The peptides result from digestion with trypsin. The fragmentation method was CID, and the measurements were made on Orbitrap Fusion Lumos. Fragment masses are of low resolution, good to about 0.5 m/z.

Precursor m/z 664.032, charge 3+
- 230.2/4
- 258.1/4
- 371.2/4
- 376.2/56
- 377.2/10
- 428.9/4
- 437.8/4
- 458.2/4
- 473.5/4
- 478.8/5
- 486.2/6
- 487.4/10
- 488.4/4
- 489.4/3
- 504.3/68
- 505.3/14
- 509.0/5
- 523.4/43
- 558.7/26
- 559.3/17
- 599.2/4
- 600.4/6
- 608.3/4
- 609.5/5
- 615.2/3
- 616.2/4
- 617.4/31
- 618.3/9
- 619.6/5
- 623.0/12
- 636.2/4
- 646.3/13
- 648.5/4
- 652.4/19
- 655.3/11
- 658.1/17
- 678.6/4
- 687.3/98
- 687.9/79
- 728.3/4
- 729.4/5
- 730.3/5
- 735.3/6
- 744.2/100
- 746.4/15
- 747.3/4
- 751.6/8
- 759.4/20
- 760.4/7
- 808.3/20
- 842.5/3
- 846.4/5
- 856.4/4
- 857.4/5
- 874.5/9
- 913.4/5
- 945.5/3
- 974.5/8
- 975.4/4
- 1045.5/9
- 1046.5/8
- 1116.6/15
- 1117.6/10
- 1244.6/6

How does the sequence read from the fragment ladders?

The precursor m/z of 664.032 at charge 3+ translates to a neutral mass of 1989.074 Da.

Reading the y ions from the C-terminus, with water plus a proton (19.018) as the start:
y1 376.2: +357.2 = K(+229.16)
y2 504.3: +128.1 = Q
y3 617.4: +113.1 = L/I
y4 746.4: +129.0 = E
y5 874.5: +128.1 = Q
y6 945.5: +71.0 = A
MH+ exceeds the last y ion by 1044.6, corresponding to a gap, left open

b-ion series, N-terminus onward, starting at 1.007 (a proton):
b ion 759.4: +758.4 = a gap, left open
b ion 846.4: +87.0 = S
b ion 974.5: +128.1 = Q
b ion 1045.5: +71.0 = A
b ion 1116.6: +71.1 = A
b ion 1244.6: +128.0 = Q

So far the sequence reads [gap 758.4]SQAAQELQK[TMT6plex], with masses in place of the unread parts. Each L may be isoleucine.

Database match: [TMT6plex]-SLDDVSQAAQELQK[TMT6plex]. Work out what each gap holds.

- [TMT6plex]-SLDDV: calculated 758.401, observed 758.4
Its calculated mass is 1989.078 Da, and the precursor gives 1989.074.

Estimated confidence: near certain
Identified fragments: 376.2 y1; 377.2 y1 isotope; 437.8 y5++; 478.8 b7-H2O++; 487.4 y2-NH3; 488.4 y2-NH3 isotope; 504.3 y2; 505.3 y2 isotope; 509.0 y7++; 523.4 b8++; 558.7 b9++; 600.4 y3-NH3; 616.2 y9++; 617.4 y3; 618.3 y3 isotope; 623.0 b10++; 658.1 precursor-H2O+++; 687.3 b11++; 729.4 y4-NH3; 744.2 b12++; 746.4 y4; 747.3 y4 isotope; 759.4 b5; 760.4 b5 isotope; 808.3 b13++; 846.4 b6; 874.5 y5; 945.5 y6; 974.5 b7; 975.4 b7 isotope; 1045.5 b8; 1116.6 b9; 1117.6 b9 isotope; 1244.6 b10